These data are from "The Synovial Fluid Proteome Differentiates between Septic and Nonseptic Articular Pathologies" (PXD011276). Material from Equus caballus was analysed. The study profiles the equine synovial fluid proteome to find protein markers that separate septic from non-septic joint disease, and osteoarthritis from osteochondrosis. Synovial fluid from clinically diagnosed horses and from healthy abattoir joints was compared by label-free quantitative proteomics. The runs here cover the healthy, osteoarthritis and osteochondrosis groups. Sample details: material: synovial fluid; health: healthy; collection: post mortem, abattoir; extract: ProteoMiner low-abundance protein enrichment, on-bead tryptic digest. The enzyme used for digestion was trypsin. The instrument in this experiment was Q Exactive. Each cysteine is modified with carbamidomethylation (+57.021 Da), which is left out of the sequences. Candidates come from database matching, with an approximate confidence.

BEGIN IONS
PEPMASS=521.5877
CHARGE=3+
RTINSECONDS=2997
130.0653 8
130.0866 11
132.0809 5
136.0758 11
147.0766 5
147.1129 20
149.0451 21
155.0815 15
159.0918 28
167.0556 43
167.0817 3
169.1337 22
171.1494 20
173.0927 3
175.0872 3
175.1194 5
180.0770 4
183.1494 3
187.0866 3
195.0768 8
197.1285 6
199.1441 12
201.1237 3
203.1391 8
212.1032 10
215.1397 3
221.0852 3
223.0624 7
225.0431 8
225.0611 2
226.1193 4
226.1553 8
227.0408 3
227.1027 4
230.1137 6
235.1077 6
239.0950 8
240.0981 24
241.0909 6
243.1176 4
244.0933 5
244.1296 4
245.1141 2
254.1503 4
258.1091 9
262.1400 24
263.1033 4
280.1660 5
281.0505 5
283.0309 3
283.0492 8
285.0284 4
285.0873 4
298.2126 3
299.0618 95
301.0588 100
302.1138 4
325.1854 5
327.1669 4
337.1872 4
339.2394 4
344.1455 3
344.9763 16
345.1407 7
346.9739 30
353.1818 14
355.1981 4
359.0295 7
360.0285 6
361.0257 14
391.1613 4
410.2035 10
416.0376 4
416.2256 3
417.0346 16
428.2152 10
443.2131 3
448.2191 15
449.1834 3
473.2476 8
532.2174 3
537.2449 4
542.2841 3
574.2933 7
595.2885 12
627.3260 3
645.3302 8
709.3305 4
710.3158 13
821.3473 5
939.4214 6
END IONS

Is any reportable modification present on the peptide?
The answer is no.

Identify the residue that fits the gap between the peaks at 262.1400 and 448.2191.
Difference 186.0791, in line with tryptophan (W) (residue mass 186.0793).

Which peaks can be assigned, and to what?
147.1129 -> y1, 262.1400 -> y2, 448.2191 -> y3, 595.2885 -> y4, 710.3158 -> y5, 939.4214 -> y7, 258.1091 -> b2, 428.2152 -> b4, 130.0866 -> y1-NH3, 244.1296 -> y2-H2O, 245.1141 -> y2-NH3, 821.3473 -> y6-NH3, 240.0981 -> b2-H2O, 353.1818 -> b3-H2O, 410.2035 -> b4-H2O, 230.1137 -> a2, 254.1503 -> int. GPV, 345.1407 -> int. TQD, 355.1981 -> int. GPVT, 391.1613 -> int. QDF, 449.1834 -> int. DFW, 159.0918 -> imm W

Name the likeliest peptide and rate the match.
EQLGPVTQDFWDK
Confidence: confident, 99%